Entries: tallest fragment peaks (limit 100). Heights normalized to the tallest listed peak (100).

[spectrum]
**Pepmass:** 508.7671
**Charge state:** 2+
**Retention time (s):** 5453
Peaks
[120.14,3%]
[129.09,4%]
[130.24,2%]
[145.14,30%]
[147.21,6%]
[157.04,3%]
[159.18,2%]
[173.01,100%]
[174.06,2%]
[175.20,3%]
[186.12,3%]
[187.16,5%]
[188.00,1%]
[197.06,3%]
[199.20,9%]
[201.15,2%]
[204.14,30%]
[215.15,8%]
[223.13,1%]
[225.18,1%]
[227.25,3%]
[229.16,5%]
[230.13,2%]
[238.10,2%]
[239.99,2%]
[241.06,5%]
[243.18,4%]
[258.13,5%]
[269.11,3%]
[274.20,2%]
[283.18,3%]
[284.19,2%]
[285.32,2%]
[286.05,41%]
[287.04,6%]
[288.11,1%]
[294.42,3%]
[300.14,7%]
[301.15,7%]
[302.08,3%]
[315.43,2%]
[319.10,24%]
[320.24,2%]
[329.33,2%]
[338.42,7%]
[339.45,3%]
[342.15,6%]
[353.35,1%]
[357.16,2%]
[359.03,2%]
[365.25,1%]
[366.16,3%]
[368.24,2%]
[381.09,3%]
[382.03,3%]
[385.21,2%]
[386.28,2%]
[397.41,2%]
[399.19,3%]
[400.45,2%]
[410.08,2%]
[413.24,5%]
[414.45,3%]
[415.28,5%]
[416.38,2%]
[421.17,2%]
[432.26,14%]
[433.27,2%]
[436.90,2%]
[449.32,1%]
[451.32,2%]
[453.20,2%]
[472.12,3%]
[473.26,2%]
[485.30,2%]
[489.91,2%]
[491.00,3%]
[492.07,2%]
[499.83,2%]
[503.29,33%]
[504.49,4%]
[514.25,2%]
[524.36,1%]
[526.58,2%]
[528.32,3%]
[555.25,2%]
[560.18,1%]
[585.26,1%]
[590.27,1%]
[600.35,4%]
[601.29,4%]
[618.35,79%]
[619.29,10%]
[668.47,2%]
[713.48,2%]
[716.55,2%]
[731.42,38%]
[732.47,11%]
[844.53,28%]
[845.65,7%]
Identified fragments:
129.09	y1-H2O
145.14	a1
147.21	y1
173.01	b1
186.12	y2-H2O
187.16	y2-NH3
204.14	y2
258.13	a2
286.05	b2
319.10	y3
399.19	b3
432.26	y4
433.27	y4 isotope
485.30	y5-H2O
503.29	y5
514.25	b4
600.35	y6-H2O
618.35	y6
619.29	y6 isotope
713.48	y7-H2O
731.42	y7
732.47	y7 isotope
844.53	y8
845.65	y8 isotope
Best match: [Carbamyl]-ELLDALDGK (0.90)
PTMs: carbamylation on the N-terminus
Monoisotopic mass: 1015.5186 Da
Precursor error: +1.0 ppm
Bond coverage: 8 of 8
Source protein: Trigger factor (tig, A9W5F4)
Location: 299-307
Observed mass: 1015.520 Da

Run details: The sample analysed here came from Methylorubrum extorquens PA1. Sample details: strain: PA1; material: bacterial cells. Peptides were generated by digestion with trypsin. Instrument: Orbitrap Fusion; fragmentation: HCD. Fragment masses are of low resolution, good to about 0.5 m/z.